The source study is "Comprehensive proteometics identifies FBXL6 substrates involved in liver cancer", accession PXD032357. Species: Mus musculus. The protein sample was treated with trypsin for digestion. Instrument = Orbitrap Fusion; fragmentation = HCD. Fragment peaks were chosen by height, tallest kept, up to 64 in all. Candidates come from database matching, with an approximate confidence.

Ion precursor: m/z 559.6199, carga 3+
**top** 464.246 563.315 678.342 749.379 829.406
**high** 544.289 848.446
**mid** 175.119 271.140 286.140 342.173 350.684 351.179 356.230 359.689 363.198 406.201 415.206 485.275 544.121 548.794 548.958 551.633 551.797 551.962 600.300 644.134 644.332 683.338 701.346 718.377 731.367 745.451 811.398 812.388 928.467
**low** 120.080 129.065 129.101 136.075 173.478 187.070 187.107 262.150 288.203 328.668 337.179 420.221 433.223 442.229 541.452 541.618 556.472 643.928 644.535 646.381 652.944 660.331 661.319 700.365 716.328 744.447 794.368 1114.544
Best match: LK(+114.04)EDTQVADVTTSR
ID confidence: very strong
Also possible: n/a
Chemical formula: C68H117N21O28
Matched intensity: 70%
Bond coverage: 12 of 13
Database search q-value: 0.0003
Organism: Mus musculus
Annotation:
175.119  y_1
187.070  int. AD
262.150  y_2
286.140  int. VAD
342.173  b_5-H2O²⁺
351.179  b_5²⁺
356.230  b_2
363.198  y_3
406.201  b_6-H2O²⁺
415.206  b_6²⁺
464.246  y_4
485.275  b_3
563.315  y_5
600.300  b_4
660.331  y_6-H2O
661.319  y_12²⁺
678.342  y_6
683.338  b_5-H2O
701.346  b_5
731.367  y_7-H2O
749.379  y_7
811.398  b_6-H2O
812.388  b_6-NH3
829.406  b_6
848.446  y_8
928.467  b_7
1114.544  b_9